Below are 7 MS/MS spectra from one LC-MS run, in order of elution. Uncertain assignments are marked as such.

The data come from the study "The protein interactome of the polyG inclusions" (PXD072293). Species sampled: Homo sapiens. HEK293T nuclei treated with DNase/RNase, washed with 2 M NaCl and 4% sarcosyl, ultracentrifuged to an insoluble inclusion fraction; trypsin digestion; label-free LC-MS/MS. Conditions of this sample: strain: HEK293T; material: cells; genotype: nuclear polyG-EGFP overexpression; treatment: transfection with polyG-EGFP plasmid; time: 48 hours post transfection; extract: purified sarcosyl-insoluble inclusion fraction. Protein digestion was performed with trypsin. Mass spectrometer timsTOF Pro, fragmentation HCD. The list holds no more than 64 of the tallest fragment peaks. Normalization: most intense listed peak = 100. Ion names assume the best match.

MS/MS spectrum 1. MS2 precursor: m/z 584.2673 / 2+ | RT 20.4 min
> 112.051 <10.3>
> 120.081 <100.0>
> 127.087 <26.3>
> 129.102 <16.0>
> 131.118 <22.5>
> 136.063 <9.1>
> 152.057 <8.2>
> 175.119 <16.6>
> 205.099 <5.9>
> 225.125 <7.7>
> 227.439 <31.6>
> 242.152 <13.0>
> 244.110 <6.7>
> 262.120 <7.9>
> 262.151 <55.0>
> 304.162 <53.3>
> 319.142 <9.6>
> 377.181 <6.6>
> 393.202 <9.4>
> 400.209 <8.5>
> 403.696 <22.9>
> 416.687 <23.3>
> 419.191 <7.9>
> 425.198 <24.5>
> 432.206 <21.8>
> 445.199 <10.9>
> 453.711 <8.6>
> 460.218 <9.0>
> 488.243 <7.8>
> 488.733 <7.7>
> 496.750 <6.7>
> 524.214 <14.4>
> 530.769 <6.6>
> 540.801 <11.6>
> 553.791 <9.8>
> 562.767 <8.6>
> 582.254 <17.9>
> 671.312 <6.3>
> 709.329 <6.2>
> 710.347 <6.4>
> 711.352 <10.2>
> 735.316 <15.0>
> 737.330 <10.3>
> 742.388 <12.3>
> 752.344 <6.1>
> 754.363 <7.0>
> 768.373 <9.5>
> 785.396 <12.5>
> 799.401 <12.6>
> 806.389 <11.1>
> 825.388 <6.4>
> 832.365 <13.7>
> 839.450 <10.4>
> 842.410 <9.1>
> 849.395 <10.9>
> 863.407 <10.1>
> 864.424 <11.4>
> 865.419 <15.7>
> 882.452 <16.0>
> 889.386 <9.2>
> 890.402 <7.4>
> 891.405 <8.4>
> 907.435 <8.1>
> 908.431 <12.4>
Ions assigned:
y1+ +R 175.12
y2+ +S 262.15
y3+ +D 377.18
y4+ +M[+15.9949] 524.21
y6+ +GK[+43.0058] 752.34
y7+ +P 849.40
y7++ 425.20
y8++ +G 453.71
b3+ +GGF 262.12
b4+ +G 319.14
y4-CH4SO+ 460.22
y6-NH3+ 735.32
y7-CH4SO+ 785.40
y7-NH3+ 832.37
y7-CH4SO++ 393.20
y7-NH3++ 416.69
y8-CH4SO+ 842.41
y8-NH3+ 889.39
y8-NH3++ 445.20
b3-H2O+ 244.11
immonium F 120.08
Suggested sequence: GGFGPGK[+43.0058]M[+15.9949]DSR
P(correct): 85%
Modifications: carbamylation on K7 and oxidation on M8; Molecular formula: C47H74N16O17S; Calculated monoisotopic mass: 1166.5139 Da; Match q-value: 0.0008; From protein: RNA-binding protein FUS (FUS, P35637); Order taken from the database: G1-F3, G6-K7

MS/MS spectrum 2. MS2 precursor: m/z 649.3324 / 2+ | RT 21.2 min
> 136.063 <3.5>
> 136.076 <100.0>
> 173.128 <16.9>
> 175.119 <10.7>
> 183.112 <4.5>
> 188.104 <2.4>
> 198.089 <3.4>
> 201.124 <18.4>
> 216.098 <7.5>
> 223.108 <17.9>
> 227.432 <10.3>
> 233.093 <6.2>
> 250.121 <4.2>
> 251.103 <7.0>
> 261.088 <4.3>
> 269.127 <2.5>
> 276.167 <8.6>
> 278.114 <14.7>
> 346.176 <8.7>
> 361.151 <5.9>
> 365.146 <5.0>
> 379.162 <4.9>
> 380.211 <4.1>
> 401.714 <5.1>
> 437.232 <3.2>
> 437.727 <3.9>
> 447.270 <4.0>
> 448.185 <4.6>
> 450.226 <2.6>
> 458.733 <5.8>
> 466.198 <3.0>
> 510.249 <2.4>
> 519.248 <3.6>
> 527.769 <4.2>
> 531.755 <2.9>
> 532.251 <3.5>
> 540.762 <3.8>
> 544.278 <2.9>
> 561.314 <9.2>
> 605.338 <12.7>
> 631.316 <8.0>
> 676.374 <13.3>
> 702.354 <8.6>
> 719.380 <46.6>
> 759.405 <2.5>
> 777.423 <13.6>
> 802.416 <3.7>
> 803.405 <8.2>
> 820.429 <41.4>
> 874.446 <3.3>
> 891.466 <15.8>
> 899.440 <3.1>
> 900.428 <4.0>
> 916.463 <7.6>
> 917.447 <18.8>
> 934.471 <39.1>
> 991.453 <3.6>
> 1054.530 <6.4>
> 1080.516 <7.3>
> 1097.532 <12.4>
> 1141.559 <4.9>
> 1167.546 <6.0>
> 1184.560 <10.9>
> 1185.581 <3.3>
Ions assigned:
y1+ +R 175.12
y2+ +T 276.17
y3+ +K[+43.0058] 447.27
y4+ +N 561.31
y6+ +AS 719.38
y7+ +T 820.43
y8+ +N 934.47
y9+ +Y 1097.53
y10+ +S 1184.56
b2+ +LS 201.12
y4-NH3+ 544.28
y5-NH3+ 631.32
y6-NH3+ 702.35
y7-H2O+ 802.42
y7-NH3+ 803.41
y7-H2O++ 401.71
y8-H2O+ 916.46
y8-NH3+ 917.45
y8-H2O++ 458.73
y9-NH3+ 1080.52
y9-NH3++ 540.76
y10-NH3+ 1167.55
b2-H2O+ 183.11
b3-H2O+ 346.18
a2+ 173.13
internal-NT-CO 188.10
internal-NT-H2O 198.09
internal-NT 216.10
internal-SY-CO 223.11
internal-SY-H2O 233.09
internal-YN-CO 250.12
internal-SY 251.10
internal-YN 278.11
internal-YNT-H2O 361.15
internal-SYN 365.15
internal-YNT 379.16
immonium Y 136.08
Suggested sequence: LSYNTASNK[+43.0058]TR
P(correct): 90%
Modifications: carbamylation on K9; Molecular formula: C53H88N18O20; Calculated monoisotopic mass: 1296.6422 Da; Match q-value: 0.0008; From protein: Large ribosomal subunit protein eL34 (RPL34, P49207); Order taken from the database: A6-S7

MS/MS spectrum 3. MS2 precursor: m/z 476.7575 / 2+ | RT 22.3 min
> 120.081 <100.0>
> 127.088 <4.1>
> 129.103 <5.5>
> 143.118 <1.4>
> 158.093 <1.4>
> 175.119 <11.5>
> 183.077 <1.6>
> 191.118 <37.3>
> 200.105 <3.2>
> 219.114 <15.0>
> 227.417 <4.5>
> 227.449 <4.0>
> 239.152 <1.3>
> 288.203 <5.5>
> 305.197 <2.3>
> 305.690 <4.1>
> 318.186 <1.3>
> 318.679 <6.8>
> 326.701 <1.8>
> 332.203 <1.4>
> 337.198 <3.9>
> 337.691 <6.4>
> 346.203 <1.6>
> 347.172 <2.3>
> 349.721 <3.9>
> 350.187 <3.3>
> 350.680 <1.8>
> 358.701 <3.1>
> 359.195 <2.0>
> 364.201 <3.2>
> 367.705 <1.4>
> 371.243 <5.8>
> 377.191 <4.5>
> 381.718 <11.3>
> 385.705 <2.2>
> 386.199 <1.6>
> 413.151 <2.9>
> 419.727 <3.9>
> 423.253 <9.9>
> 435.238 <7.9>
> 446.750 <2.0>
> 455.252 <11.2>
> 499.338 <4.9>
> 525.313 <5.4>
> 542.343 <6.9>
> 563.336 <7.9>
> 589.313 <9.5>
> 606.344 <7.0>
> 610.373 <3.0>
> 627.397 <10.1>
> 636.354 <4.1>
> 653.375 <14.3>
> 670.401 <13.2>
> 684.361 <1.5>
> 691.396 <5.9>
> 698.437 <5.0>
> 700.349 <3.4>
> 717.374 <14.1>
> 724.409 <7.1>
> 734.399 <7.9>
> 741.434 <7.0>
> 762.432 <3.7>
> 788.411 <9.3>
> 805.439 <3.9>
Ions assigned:
y1+ +R 175.12
y2+ +L 288.20
y3+ +M[+15.9949] 435.24
y4+ +K[+43.0058] 606.34
y5+ +Q 734.40
y5++ 367.71
y6+ +A 805.44
b2+ +FA 219.11
b3+ +Q 347.17
y1-NH3+ 158.09
y3-CH4SO+ 371.24
y4-CH4SO+ 542.34
y4-NH3+ 589.31
y5-CH4SO+ 670.40
y5-NH3+ 717.37
y5-NH3++ 359.20
y6-CH4SO+ 741.43
y6-NH3+ 788.41
a2+ 191.12
internal-AQ 200.11
immonium F 120.08
Suggested sequence: FAQK[+43.0058]M[+15.9949]LR
P(correct): 90%
Modifications: carbamylation on K4 and oxidation on M5; Molecular formula: C41H69N13O11S; Calculated monoisotopic mass: 951.4960 Da; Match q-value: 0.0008; From protein: Large ribosomal subunit protein uL30 (RPL7, P18124); Order taken from the database: none

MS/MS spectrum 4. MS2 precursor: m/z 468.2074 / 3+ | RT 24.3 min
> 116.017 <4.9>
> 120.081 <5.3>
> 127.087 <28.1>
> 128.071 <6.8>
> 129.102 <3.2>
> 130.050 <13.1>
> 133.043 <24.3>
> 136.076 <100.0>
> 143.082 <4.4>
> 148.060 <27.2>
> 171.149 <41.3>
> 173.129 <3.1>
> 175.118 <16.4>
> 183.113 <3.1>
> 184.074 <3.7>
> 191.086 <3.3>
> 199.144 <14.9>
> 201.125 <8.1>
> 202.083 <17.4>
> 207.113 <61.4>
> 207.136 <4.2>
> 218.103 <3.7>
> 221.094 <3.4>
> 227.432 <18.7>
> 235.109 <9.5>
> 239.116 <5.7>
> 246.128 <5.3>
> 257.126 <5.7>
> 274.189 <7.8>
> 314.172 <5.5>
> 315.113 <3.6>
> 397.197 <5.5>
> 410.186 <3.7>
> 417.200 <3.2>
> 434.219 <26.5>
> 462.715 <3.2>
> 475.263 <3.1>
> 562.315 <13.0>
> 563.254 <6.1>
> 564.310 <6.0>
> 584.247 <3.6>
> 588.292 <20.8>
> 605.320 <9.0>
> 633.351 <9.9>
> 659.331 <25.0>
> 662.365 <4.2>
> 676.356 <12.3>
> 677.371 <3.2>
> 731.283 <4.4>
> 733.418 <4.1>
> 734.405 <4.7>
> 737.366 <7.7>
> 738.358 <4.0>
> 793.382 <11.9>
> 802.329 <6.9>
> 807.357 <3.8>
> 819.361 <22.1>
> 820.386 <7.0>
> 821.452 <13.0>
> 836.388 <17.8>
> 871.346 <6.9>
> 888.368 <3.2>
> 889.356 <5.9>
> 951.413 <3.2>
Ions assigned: none made
Suggested sequence: not identified

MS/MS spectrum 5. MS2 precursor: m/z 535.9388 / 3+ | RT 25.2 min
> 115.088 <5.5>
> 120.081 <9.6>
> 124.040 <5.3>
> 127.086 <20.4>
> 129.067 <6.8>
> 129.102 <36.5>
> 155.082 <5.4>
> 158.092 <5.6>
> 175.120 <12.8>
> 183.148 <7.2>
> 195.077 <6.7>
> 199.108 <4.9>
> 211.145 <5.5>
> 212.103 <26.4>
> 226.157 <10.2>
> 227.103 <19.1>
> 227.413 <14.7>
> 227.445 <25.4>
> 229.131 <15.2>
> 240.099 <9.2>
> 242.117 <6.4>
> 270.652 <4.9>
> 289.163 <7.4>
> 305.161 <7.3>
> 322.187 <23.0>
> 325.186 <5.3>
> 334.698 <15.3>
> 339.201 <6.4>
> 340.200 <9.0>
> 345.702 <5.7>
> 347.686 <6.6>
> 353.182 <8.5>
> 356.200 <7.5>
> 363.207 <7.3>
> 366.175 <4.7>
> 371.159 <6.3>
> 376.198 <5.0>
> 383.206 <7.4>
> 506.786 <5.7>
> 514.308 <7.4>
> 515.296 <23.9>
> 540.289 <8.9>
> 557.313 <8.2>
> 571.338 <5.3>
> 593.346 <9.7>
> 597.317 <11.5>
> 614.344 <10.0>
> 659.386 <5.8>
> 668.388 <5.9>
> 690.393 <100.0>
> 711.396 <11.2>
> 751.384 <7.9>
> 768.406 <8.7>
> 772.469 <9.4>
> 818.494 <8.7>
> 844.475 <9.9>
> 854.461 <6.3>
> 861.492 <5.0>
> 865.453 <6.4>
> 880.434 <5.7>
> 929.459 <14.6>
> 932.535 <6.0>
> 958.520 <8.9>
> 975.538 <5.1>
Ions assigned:
y1+ +R 175.12
y3+ +GG 289.16
y5+ +PK[+43.0058] 557.31
y6+ +G 614.34
y7+ +P 711.40
y7++ 356.20
y8+ +G 768.41
b3+ +SGP 242.12
b4+ +E 371.16
y1-NH3+ 158.09
y5-NH3+ 540.29
y5-NH3++ 270.65
y6-NH3+ 597.32
y7-NH3++ 347.69
y8-NH3+ 751.38
y8-NH3++ 376.20
y9-NH3+ 880.43
Suggested sequence: SGPEPLQEGPGPK[+43.0058]GGR
P(correct): 85%
Modifications: carbamylation on K13; Molecular formula: C67H108N22O24; Calculated monoisotopic mass: 1604.7907 Da; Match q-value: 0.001; From protein: Coronin-7 (CORO7, P57737); Order taken from the database: S1-P3, P5-E8, P12-K13

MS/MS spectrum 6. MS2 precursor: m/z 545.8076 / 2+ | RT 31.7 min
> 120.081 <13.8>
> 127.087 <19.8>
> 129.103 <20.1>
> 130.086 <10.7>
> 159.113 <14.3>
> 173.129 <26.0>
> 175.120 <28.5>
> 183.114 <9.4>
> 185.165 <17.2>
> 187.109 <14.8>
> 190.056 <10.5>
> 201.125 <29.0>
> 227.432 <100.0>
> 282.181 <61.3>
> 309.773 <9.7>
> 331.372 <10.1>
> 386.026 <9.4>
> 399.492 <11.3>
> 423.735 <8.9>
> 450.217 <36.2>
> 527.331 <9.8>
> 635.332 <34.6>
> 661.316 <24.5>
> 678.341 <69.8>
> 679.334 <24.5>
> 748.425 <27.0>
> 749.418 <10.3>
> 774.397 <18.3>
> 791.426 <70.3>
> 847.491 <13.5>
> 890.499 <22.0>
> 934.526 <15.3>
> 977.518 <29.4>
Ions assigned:
y1+ +R 175.12
y4+ +GSM 450.22
y6+ +GK[+43.0058] 678.34
y7+ +L 791.43
y8+ +V 890.50
y9+ +S 977.52
b2+ +IS 201.13
y6-NH3+ 661.32
y7-NH3+ 774.40
b2-H2O+ 183.11
b3-H2O+ 282.18
a2+ 173.13
internal-SV-CO 159.11
internal-SV 187.11
Suggested sequence: ISVLGK[+43.0058]GSMR
P(correct): 90%
Modifications: carbamylation on K6; Molecular formula: C45H83N15O14S; Calculated monoisotopic mass: 1089.5965 Da; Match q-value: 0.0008; From protein: KH domain-containing, RNA-binding, signal transduction-associated protein 1 (KHDRBS1, Q07666); Order taken from the database: G5-K6, G7-M9

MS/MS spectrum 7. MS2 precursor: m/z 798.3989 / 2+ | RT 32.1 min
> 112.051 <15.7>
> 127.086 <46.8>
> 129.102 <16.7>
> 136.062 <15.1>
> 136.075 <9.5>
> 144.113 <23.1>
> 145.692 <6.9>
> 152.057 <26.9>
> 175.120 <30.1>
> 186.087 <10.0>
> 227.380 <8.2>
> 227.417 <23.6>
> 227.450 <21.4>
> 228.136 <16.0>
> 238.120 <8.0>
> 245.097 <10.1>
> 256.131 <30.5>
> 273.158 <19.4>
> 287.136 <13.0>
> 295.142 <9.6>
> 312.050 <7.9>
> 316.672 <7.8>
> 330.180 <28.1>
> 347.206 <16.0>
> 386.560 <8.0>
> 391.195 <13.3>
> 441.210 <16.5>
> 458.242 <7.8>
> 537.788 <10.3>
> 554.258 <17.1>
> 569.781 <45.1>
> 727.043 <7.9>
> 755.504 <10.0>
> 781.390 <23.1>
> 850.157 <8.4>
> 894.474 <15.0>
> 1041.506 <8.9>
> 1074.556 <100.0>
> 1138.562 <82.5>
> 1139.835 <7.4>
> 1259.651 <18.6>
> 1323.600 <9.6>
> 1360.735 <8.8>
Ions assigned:
y1+ +R 175.12
y3+ +TD 391.20
y4+ +Y 554.26
y6+ +NL 781.39
y7+ +I 894.47
y8+ +M[+15.9949] 1041.51
y9+ +P 1138.56
y9++ 569.78
b2+ +K[+43.0058]T 273.16
b3+ +G 330.18
b4+ +Q 458.24
y9-CH4SO++ 537.79
y11-CH4SO+ 1259.65
b2-NH3+ 256.13
b4-NH3+ 441.21
a1+ 144.11
internal-GQ 186.09
internal-IN 228.14
internal-PM[+15.9949] 245.10
internal-TGQ 287.14
immonium Y 136.08
Suggested sequence: K[+43.0058]TGQPM[+15.9949]INLYTDR
P(correct): 90%
Modifications: carbamylation on K1 and oxidation on M6; Molecular formula: C67H110N20O23S; Calculated monoisotopic mass: 1594.7773 Da; From protein: RNA-binding protein FUS (FUS, P35637); Order taken from the database: K1-T2, N8-L9, T11-D12